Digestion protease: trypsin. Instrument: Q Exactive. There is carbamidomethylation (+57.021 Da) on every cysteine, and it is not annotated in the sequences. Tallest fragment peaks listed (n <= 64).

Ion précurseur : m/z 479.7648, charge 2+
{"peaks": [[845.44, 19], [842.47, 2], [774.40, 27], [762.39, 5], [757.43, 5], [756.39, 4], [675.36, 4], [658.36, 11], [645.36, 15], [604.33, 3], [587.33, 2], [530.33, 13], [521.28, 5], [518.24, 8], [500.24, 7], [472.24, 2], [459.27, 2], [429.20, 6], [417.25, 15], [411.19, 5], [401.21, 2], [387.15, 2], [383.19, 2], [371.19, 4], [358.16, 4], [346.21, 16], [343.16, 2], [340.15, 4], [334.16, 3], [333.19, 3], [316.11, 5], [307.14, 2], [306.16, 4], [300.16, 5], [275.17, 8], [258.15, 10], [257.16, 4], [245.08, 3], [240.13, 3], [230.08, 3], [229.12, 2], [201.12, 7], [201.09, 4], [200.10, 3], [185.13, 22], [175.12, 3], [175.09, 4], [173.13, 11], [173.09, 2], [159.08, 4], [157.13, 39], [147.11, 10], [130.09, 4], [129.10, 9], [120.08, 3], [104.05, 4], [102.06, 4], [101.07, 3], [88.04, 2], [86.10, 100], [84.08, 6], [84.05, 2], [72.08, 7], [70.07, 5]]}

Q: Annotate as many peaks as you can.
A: 84.05 immonium E-18, 84.08 immonium K-17, 86.10 immonium L/I, 88.04 immonium D, 101.07 immonium Q, 102.06 immonium E, 129.10 y(1)-18, 130.09 y(1)-17, 147.11 y(1), 157.13 a(2), 173.09 int. AE-28, 185.13 b(2), 200.10 int. AQ, 201.09 int. AE, 201.12 int. DL-28, 229.12 int. DL, 245.08 int. ED, 257.16 y(2)-18, 258.15 y(2)-17, 275.17 y(2), 300.16 int. DLA, 316.11 int. AED, 340.15 int. EDL-18, 346.21 y(3), 358.16 int. EDL, 371.19 int. DLAA, 401.21 a(4), 411.19 b(4)-18, 417.25 y(4), 429.20 b(4), 530.33 y(5), 645.36 y(6), 756.39 y(7)-18, 774.40 y(7), 845.44 y(8)

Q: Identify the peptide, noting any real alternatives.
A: LAEDLAAQK
Certainty: near certain, 99%

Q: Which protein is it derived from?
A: Cyclic nucleotide-binding domain protein (FUT82_12820, A0A0B7H2L8, Treponema phagedenis), residues 214 to 222.

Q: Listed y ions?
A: y1, y2, y3, y4, y5, y6, y7 and y8.

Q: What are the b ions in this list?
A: b2 and b4.

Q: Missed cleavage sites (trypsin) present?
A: No, none.